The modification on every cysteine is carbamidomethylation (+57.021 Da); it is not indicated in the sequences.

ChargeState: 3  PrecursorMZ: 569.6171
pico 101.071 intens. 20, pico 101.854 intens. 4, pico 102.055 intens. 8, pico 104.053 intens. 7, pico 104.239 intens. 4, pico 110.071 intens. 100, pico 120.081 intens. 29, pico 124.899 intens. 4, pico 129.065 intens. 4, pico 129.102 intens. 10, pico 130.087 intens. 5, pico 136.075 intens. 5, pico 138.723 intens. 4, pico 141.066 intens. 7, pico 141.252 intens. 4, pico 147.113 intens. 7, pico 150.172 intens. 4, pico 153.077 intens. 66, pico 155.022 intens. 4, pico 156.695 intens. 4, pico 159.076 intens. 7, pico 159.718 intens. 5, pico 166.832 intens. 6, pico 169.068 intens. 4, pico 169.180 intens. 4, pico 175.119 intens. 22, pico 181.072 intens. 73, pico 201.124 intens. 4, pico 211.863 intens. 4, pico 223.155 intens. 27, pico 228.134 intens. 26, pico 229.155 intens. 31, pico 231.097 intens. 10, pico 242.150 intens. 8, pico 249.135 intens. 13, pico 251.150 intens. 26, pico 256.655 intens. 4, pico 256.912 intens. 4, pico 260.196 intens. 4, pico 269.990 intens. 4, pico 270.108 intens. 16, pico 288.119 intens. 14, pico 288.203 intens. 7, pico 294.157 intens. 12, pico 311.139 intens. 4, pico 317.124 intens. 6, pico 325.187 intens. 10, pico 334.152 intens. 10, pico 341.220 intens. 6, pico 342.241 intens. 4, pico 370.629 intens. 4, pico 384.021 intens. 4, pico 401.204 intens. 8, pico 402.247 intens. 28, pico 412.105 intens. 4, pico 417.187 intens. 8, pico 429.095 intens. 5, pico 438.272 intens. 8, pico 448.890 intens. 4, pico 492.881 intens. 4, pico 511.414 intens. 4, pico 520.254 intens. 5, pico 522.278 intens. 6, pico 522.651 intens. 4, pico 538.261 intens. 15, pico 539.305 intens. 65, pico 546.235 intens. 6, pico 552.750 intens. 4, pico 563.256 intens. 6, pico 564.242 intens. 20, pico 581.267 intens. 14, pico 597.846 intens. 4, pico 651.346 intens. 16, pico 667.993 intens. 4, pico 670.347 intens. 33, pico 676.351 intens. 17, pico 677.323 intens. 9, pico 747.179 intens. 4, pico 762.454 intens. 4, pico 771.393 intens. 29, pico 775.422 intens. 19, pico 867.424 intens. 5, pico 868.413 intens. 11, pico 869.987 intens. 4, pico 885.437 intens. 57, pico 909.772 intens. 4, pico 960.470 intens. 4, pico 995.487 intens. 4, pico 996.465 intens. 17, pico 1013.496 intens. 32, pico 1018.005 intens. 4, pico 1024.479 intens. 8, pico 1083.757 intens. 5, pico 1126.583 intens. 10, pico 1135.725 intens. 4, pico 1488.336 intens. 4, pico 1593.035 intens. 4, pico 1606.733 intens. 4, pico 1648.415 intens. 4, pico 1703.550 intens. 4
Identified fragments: 175.119 [y1]; 288.203 [y2]; 402.247 [y3]; 539.305 [y4]; 670.347 [y5]; 771.393 [y6]; 885.437 [y7]; 1013.496 [y8]; 1126.583 [y9]; 181.072 [b1]; 294.157 [b2]; 581.267 [b5]; 522.278 [y4-NH3]; 867.424 [y7-H2O]; 868.413 [y7-NH3]; 995.487 [y8-H2O]; 996.465 [y8-NH3]; 563.256 [b5-H2O]; 153.077 [a1]; 141.066 [internal GT-H2O]; 159.076 [internal GT]; 228.134 [internal NI]; 231.097 [internal TE]; 242.150 [internal IQ]; 270.108 [internal GTE-H2O]; 288.119 [internal GTE]; 401.204 [internal LGTE]; 101.071 [Q immonium]; 102.055 [E immonium]; 104.053 [M immonium]; 110.071 [H immonium]
Peptide call: [Carbamyl]-HLGTEIQNTMHNIR [99%]
Formula: C70H115N25O23S | Theoretical neutral mass: 1705.8318 Da | Mass error: -1.4 ppm | Bond coverage: 11 of 13 | Taxon: Homo sapiens | Measured neutral mass: 1705.829 Da | Order not shown by the fragments: G3-E5

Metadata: The sample material stems from Homo sapiens. The sample: clinical group: histologically normal; time: adult; material: monocytes; extract: basic reversed-phase peptide fractionation; method: basic reversed-phase fractionation, LTQ Orbitrap Velos; fraction: 10. The digesting enzyme was trypsin. The fragmentation method was HCD.